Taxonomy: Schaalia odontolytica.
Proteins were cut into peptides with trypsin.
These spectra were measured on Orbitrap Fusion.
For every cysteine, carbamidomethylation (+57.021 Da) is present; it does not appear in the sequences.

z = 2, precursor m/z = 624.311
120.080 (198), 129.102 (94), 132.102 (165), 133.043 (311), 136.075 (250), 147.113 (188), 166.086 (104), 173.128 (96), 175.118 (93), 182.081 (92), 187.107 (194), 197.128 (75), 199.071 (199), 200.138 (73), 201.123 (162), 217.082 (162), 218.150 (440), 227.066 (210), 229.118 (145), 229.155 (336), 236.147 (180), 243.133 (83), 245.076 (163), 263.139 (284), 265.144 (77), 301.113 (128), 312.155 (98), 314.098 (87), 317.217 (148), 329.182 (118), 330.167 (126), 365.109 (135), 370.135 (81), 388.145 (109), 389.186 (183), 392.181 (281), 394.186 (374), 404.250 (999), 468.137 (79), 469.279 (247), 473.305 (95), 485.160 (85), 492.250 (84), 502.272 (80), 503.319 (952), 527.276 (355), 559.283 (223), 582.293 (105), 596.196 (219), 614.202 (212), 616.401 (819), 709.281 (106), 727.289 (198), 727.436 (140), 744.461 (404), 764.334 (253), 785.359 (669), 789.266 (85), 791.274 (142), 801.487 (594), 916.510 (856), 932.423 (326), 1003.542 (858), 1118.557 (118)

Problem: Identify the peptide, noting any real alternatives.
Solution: EDSN[+0.9840]GQIVSVAK
Match confidence: 99%
Not ruled out: -

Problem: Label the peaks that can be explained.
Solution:
mz,ion
129.102,y1-H2O
147.113,y1
187.107,internal VS
200.138,y2-H2O
201.123,y2-NH3
217.082,a2
218.150,y2
227.066,b2-H2O
245.076,b2
301.113,internal N[+0.9840]GQ
314.098,b3-H2O
317.217,y3
388.145,internal SN[+0.9840]GQ
404.250,y4
502.272,y10++
503.319,y5
614.202,b6-H2O
616.401,y6
727.289,b7-H2O
727.436,y7-NH3
744.461,y7
801.487,y8
916.510,y9
1003.542,y10

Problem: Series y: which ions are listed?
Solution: y1, y2, y3, y4, y5, y6, y7, y8, y9 and y10.

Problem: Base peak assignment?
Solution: The identity of the m/z 404.250 peak is y4: the last 4 residues (SVAK), charge 1+.